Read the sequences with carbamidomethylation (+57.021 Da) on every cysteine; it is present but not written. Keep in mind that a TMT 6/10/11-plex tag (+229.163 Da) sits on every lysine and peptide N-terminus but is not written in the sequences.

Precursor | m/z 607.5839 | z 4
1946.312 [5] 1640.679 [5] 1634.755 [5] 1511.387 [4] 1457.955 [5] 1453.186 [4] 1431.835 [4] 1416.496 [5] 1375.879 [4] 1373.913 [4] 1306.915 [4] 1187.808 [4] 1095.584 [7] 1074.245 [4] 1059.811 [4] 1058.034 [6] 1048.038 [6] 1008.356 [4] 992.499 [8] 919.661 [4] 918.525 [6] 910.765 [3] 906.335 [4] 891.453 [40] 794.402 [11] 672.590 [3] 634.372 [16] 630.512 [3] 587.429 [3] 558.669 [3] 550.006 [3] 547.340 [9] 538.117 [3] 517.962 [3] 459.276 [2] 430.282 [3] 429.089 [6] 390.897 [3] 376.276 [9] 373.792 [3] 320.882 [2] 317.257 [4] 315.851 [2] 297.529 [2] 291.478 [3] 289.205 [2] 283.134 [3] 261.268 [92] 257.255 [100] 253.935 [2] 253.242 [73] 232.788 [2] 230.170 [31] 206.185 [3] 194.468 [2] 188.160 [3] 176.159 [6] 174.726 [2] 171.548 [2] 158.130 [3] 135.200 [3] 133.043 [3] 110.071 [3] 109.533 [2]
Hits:
* KESDCKTPCSGNK (0.99)
PTMs: only the fixed ones | Theoretical neutral mass: 2426.3069 Da | Error: -0.2 ppm | Explained intensity: 23% | Bonds covered: 8 of 12 | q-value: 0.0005 | Residues the ladder does not order: E2-D4, C5-K6, G11-N12
Assignments:
mz,ion
133.043,imm. C(cam)
230.170,tag ion
376.276,y1
547.340,y3
587.429,b1
634.372,y4
794.402,y5
891.453,y6
918.525,b4
992.499,y7

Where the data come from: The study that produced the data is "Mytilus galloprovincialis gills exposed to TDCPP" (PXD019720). Material from Mytilus galloprovincialis was analysed. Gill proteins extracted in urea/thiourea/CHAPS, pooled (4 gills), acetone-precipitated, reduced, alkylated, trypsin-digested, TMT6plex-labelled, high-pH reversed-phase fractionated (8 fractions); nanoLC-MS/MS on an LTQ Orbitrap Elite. Sample details: run type: fraction series; material: gills; mixed conditions: control, solvent control (acetone) and TDCPP 10 µg/L at 7 and 28 days; extract: high pH reversed-phase peptide fraction; fraction: fraction 5. Digestion: trypsin. Instrument = LTQ Orbitrap Elite.